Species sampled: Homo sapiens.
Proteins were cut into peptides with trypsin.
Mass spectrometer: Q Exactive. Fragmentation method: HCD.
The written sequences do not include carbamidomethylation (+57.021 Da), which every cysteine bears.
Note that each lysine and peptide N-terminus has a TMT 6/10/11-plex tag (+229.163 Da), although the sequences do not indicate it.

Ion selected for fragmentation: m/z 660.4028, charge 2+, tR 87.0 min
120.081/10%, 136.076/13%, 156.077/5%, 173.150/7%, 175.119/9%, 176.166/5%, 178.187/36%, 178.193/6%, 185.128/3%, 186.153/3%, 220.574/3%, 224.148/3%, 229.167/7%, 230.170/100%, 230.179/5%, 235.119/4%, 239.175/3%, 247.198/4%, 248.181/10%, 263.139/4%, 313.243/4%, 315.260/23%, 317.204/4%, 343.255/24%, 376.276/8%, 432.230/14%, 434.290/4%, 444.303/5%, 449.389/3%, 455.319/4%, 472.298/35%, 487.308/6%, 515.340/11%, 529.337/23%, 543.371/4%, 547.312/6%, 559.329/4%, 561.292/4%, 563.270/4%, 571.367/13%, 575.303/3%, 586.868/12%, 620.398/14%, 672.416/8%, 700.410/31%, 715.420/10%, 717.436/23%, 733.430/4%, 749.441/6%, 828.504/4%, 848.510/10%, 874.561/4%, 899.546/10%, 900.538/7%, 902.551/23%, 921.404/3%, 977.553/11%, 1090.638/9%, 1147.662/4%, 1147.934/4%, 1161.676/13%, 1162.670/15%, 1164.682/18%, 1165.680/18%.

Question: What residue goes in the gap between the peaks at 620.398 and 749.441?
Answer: The residue matching the gap of 129.043 is glutamate (E), residue mass 129.043.

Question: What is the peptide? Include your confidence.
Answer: IEVEKPF
Estimated probability: 0.95

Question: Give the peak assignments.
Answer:
  263.14 y2+
  620.40 y3+
  749.44 y4+
  848.51 y5+
  977.55 y6+
  343.26 b1+
  472.30 b2+
  571.37 b3+
  700.41 b4+
  529.34 b5++
  315.26 a1+
  444.30 a2+
  543.37 a3+
  672.42 a4+
  715.42 EVEK internal
  120.08 F immonium
  230.17 intact tag

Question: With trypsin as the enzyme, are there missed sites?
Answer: The peptide contains none.

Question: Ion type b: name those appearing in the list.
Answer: b1, b2, b3, b4 and b5.

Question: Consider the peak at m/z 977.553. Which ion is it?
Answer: m/z 977.553 is identified as y6+, representing the last 6 residues (EVEKPF), charge 1+.